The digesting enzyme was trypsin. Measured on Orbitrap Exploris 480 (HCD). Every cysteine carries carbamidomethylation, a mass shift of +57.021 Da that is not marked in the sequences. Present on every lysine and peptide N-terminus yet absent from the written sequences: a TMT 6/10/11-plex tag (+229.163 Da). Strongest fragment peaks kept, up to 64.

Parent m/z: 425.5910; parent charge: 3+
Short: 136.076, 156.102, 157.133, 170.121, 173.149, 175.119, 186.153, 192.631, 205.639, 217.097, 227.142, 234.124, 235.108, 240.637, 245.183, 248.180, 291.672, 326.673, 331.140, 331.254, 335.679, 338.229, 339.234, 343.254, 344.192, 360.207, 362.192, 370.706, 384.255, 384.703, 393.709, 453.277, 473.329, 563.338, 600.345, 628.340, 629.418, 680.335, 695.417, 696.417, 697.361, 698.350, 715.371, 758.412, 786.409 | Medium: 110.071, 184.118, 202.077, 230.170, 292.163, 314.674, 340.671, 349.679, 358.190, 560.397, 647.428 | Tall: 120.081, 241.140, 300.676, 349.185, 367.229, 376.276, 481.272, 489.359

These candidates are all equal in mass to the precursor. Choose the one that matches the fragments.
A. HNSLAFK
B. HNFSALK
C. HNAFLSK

B, i.e. HNFSALK.

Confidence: 98%
Peak assignments:
mz,ion
376.276,y1+ +K
489.359,y2+ +L
245.183,y2++
560.397,y3+ +A
647.428,y4+ +S
367.229,b1+ +H
184.118,b1++
481.272,b2+ +N
241.140,b2++
628.340,b3+ +F
314.674,b3++
715.371,b4+ +S
358.190,b4++
786.409,b5+ +A
393.709,b5++
629.418,y4-H2O+
697.361,b4-H2O+
698.350,b4-NH3+
349.185,b4-H2O++
349.679,b4-NH3++
384.703,b5-H2O++
339.234,a1+
453.277,a2+
600.345,a3+
758.412,a5+
217.097,internal FS-H2O
235.108,internal FS
110.071,H immonium
120.081,F immonium
230.170,cleaved tag